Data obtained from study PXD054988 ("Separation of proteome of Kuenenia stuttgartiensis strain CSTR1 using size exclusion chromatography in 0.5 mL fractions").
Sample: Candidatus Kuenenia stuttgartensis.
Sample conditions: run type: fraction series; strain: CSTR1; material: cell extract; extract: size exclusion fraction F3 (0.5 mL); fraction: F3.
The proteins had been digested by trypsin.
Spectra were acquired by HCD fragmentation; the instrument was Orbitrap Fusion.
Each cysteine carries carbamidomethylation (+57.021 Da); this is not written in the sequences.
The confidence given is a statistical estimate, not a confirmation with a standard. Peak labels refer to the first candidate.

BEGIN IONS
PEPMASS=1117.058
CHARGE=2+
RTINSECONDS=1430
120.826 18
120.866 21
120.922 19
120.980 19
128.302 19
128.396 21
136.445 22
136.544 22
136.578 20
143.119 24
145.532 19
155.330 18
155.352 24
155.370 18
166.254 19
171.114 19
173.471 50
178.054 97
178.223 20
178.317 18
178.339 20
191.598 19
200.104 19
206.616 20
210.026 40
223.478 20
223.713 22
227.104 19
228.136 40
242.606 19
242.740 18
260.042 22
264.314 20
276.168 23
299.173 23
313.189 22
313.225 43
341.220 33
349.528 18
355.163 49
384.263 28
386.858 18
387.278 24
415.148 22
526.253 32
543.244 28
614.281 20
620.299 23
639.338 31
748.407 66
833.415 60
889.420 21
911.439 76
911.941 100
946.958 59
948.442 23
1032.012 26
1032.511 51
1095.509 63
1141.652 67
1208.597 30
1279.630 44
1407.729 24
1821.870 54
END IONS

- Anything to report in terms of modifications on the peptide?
  The answer is no.

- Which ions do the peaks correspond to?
  a_2 at 143.12, b_2 at 171.11, b_3 at 228.14, y_2 at 276.17, a_4 at 313.23, b_4 at 341.22, internal PDSD at 415.15, internal PDSDK at 543.24, internal PDSDKA at 614.28, y_5 at 620.30, y_7 at 833.42, y_16^2+ at 911.44, y_16^2+ isotope at 911.94, y_17^2+ at 946.96, y_8 at 948.44, y_19^2+ at 1032.01, y_19^2+ isotope at 1032.51, y_9 at 1095.51, y_10 at 1208.60, y_11 at 1279.63, y_12 at 1407.73, y_16 at 1821.87

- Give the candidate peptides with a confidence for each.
  AVGIAPDSDKAIFDNVNTETR (0.99)

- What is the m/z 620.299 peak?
  The ion at m/z 620.299 is y_5, corresponding to the last 5 residues (NTETR), charge 1+.

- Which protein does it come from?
  Glutamate synthase (NADPH) large chain (KsCSTR_24380, Q1Q3W5, Kuenenia stuttgartiensis), residues 85 to 105.

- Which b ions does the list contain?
  b2, b3 and b4.